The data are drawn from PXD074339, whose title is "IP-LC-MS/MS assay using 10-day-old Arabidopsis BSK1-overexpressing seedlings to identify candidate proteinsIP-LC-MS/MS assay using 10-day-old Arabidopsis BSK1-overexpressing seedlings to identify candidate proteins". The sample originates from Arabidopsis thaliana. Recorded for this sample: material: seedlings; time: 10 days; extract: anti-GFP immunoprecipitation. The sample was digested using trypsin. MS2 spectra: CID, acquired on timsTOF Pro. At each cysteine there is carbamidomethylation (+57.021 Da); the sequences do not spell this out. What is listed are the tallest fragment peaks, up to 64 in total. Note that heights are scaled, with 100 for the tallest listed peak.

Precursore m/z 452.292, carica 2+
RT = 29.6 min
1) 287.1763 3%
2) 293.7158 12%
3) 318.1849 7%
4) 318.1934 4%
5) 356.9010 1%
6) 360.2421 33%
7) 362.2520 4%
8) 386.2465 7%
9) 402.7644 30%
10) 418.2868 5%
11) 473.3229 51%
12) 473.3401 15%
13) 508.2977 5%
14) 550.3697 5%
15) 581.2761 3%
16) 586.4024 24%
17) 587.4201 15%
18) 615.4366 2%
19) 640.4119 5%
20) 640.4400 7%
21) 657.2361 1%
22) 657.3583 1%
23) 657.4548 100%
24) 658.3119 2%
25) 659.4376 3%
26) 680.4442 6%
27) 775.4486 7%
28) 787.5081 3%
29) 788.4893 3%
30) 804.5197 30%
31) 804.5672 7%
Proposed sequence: VFALIGKR (high)
Modifications: none
Explained intensity: 70%
Cleavages seen: 5 of 7
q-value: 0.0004
Residues the ladder does not order: G6-R8
Interpreted peaks:
318.1849: b3
360.2421: y3
402.7644: y7^2+
473.3229: y4
586.4024: y5
640.4119: y6-17
657.4548: y6
804.5197: y7